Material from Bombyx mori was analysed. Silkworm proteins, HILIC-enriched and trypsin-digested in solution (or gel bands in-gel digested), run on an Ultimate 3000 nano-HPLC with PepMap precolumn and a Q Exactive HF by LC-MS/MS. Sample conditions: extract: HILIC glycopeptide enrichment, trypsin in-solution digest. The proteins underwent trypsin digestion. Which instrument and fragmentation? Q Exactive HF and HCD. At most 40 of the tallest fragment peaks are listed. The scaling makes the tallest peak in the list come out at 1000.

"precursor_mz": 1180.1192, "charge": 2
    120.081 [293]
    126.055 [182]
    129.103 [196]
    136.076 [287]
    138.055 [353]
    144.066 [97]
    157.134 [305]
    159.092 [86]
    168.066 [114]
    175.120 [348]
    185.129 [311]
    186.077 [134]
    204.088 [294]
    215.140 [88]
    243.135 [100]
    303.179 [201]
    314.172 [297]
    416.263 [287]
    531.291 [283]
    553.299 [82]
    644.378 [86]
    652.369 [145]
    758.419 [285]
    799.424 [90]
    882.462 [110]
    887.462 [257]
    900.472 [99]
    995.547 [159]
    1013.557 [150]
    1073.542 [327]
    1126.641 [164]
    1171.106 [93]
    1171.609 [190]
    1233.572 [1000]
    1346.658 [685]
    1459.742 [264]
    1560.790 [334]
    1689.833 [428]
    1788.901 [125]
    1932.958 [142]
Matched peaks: 175.120 (y1 +R), 303.179 (y2 +Q), 416.263 (y3 +I), 531.291 (y4 +D), 644.378 (y5 +L), 758.419 (y6 +N), 887.462 (y7 +E), 1073.542 (y8 +W), 1233.572 (y9 +C[+57.0215]), 1346.658 (y10 +I), 1459.742 (y11 +L), 1560.790 (y12 +T), 1689.833 (y13 +E), 1788.901 (y14 +V), 1932.958 (y16 +GS), 185.129 (b2 +AL), 314.172 (b3 +E), 799.424 (b8), 900.472 (b9 +T), 1013.557 (b10 +L), 1126.641 (b11 +I), 553.299 (b6-H2O), 652.369 (b7-H2O), 882.462 (b9-H2O), 995.547 (b10-H2O), 157.134 (a2), 1171.106 (p-H2O(2+)), 215.140 (int. TL), 243.135 (int. LE), 159.092 (imm W), 1171.609 (p-H2O(2+) iso1)
Putative peptide: ALELGSVETLIC[+57.0215]WENLDIQR (confidence 99%)
PTMs: carbamidomethylation on C12
Elemental formula: C103H167N27O34S
Calculated monoisotopic mass: 2358.1889 Da
Explained intensity: 79%
Backbone bonds with an ion: 17 of 19
Protein's organism: Bombyx mori